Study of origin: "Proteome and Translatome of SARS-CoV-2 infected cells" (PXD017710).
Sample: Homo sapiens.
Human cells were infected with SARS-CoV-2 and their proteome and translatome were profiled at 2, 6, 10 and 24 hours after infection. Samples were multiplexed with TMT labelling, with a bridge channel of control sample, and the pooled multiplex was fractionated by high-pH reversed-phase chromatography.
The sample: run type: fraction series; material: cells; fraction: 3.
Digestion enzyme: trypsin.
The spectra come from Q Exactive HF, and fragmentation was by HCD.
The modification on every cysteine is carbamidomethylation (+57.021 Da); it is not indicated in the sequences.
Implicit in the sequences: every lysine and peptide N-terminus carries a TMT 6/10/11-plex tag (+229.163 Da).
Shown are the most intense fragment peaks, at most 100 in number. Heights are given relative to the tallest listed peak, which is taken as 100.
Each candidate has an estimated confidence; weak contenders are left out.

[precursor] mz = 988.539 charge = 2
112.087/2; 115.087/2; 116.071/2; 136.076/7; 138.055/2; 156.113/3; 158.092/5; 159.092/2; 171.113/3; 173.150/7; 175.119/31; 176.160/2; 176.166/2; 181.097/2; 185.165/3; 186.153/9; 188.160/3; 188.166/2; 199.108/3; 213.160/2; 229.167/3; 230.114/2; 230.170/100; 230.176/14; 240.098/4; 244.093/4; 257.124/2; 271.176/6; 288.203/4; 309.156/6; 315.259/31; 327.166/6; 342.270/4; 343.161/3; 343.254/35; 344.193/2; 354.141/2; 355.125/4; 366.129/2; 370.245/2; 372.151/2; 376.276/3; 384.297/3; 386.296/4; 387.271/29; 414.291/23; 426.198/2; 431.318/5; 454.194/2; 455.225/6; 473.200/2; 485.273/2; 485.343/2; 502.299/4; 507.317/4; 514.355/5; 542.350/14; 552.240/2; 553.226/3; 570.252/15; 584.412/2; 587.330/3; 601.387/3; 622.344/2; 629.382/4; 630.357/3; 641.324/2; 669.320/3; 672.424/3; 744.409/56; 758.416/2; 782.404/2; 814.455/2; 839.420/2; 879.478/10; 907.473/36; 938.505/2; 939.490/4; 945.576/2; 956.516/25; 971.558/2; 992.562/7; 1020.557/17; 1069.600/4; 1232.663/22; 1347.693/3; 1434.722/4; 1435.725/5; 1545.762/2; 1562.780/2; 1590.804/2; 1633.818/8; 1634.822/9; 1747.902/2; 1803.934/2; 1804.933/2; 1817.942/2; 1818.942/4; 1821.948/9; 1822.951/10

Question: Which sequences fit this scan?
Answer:
  IAQSDYIPTQQDVLR - 99%

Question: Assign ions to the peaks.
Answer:
immonium R-NH3 112.087
immonium Y 136.076
y1-NH3 158.092
int(PT-CO) 171.113
y1 175.119
int(PT-H2O) 181.097
int(VL-CO) 185.165
int(PT) 199.108
int(VL) 213.160
int(TQ) 230.114
tag ion 230.170
int(QD) 244.093
int(QQ) 257.124
y2-NH3 271.176
y2 288.203
int(PTQ-H2O) 309.156
a1 315.259
int(PTQ) 327.166
int(QDV) 343.161
b1 343.254
int(SDY) 366.129
y3-NH3 370.245
int(QQD) 372.151
a2 386.296
y3 387.271
b2 414.291
int(PTQQ) 455.225
int(TQQD) 473.200
y4-NH3 485.273
y4 502.299
a3 514.355
b3 542.350
int(PTQQD) 570.252
a4 601.387
b4 629.382
y5 630.357
int(PTQQDV) 669.320
b5 744.409
y6 758.416
a6 879.478
b6 907.473
y8-H2O 938.505
y8-NH3 939.490
y8 956.516
a7 992.562
b7 1020.557
y9 1069.600
y10 1232.663
y11 1347.693
y12 1434.722
y12 iso1 1435.725
y13-NH3 1545.762
y13 1562.780
y14 1633.818
y14 iso1 1634.822

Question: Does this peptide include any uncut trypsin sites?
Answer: None were missed.

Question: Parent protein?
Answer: Guanine nucleotide-binding protein G(i) subunit alpha-2 (GNAI2, P04899), residues 163 to 177.